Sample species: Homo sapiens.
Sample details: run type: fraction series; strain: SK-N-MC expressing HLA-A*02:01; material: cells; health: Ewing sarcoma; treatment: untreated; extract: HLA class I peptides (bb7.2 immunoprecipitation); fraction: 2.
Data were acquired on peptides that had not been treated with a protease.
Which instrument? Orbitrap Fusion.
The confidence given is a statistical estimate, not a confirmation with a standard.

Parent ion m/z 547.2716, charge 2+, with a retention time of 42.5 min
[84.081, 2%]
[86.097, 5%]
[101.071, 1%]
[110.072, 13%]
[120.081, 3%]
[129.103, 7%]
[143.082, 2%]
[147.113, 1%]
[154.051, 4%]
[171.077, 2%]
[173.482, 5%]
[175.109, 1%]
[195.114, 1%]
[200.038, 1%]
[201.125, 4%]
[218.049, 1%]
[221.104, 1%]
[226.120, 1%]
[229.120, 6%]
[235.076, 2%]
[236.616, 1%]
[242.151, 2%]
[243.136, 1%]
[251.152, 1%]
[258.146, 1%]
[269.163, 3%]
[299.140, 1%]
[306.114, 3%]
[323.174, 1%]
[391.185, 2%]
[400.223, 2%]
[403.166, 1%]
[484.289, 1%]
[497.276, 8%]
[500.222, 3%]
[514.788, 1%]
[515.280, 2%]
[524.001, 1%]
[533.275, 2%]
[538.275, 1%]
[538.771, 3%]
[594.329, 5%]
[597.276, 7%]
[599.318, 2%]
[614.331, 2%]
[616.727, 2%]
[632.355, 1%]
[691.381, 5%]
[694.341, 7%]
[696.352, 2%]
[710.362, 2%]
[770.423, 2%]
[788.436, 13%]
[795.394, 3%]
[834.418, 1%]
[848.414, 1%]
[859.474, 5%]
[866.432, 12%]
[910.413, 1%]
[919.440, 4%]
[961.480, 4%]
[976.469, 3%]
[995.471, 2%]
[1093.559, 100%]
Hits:
1. SAM[Oxidation]PPPPPQGV: 98%
Mods: oxidation on M3; Calculated mass: 1092.5274 Da; Mass error: +1.2 ppm; Share of listed intensity explained: 20%; Backbone bonds with an ion: 7 of 10; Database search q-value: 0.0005; Precursor neutral mass: 1092.529 Da
Annotation: 101.071 = Imm-Q, 175.109 = y2, 306.114 = b3, 400.223 = y4, 403.166 = b4, 497.276 = y5, 500.222 = b5, 533.275 = b6-CH4SO, 538.275 = precursor-H2O++, 594.329 = y6, 597.276 = b6, 691.381 = y7, 788.436 = y8, 919.440 = b9, 976.469 = b10